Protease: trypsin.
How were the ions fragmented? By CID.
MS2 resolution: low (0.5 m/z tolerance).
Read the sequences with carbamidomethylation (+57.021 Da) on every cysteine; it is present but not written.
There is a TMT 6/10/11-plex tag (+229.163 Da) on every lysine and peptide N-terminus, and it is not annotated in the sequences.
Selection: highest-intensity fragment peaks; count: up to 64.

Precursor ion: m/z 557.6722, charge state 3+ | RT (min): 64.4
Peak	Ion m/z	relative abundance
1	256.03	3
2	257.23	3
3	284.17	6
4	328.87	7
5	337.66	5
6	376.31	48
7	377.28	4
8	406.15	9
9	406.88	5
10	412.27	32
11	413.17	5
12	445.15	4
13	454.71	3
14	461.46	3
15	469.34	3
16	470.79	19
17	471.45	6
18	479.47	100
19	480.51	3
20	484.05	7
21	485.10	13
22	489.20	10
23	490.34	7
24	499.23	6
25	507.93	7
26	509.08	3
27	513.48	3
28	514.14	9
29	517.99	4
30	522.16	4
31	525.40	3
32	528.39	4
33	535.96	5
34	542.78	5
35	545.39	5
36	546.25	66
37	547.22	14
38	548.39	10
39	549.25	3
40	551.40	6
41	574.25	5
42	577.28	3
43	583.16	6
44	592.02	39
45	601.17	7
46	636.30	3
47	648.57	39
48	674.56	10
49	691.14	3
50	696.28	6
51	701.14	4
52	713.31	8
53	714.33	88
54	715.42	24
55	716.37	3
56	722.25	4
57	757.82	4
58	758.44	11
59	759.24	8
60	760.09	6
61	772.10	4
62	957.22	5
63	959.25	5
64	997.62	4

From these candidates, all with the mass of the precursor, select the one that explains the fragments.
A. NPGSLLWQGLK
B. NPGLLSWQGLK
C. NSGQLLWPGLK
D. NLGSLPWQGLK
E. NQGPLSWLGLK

D, sequence NLGSLPWQGLK. For the b and y ions, the match counts are 6 for A, 6 for B, 6 for C, 12 for D and 3 for E.

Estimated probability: 99%
Fragment matches: y1 at 376.31, y2 at 489.20, y3 at 546.25, y4 at 674.56, y6²⁺ at 479.47, y7²⁺ at 535.96, b3 at 514.14, b4 at 601.17, b5 at 714.33, b6²⁺ at 406.15, b9²⁺ at 592.02, b10²⁺ at 648.57, y1 iso1 at 377.28, y3 iso1 at 547.22, b5 iso1 at 715.42